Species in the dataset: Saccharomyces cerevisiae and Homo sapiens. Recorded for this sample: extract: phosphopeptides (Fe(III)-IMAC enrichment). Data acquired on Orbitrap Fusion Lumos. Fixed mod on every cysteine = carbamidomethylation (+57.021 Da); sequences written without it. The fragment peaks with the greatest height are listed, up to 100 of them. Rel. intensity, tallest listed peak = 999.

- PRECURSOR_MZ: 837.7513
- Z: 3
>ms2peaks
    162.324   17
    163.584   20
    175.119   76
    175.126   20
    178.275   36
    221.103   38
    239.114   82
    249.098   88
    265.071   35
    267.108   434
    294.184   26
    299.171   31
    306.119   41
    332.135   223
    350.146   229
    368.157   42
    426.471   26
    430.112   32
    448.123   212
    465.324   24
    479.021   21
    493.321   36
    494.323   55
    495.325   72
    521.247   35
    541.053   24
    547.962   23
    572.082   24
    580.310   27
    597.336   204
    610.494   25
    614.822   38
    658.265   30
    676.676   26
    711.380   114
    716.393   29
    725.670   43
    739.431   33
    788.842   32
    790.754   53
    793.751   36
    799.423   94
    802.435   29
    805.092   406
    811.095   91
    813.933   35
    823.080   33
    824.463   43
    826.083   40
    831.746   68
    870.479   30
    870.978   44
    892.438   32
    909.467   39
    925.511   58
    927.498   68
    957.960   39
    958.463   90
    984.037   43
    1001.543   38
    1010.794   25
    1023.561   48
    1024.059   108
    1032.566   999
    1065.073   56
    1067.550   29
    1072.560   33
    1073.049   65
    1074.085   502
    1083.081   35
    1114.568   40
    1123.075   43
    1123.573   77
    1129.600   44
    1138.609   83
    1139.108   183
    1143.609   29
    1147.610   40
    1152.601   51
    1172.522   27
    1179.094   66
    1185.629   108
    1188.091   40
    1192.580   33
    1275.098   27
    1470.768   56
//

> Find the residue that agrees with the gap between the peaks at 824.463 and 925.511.
Subtraction gives 101.048, which matches the residue mass of threonine (T) (101.048).

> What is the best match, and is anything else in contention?
* HET[Phospho]PLNIRPTSPYTLNPPVER - 0.99

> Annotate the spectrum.
175.119 y(1), 597.336 y(5), 299.171 y(5)++, 711.380 y(6), 824.463 y(7), 925.511 y(8), 1185.629 y(10), 1470.768 y(13), 813.933 y(14)++, 870.479 y(15)++, 927.498 y(16)++, 984.037 y(17)++, 1032.566 y(18)++, 1123.075 y(19)++, 267.108 b(2), 448.123 b(3), 658.265 b(5), 521.247 b(8)++, 957.960 b(16)++, 580.310 y(5)-NH3, 1023.561 y(18)-H2O++, 1024.059 y(18)-NH3++, 1074.085 y(19)-H3PO4++, 1114.568 y(19)-NH3++, 1138.609 y(20)-H3PO4++, 1179.094 y(20)-NH3++, 249.098 b(2)-H2O, 350.146 b(3)-H3PO4, 430.112 b(3)-H2O, 614.822 b(11)-H3PO4++, 239.114 a(2), 805.092 prec-H3PO4+++, 831.746 prec-H2O+++, 294.184 internal PPV, 870.978 y(15)++ iso1, 1123.573 y(19)++ iso1, 1139.108 y(20)-H3PO4++ iso1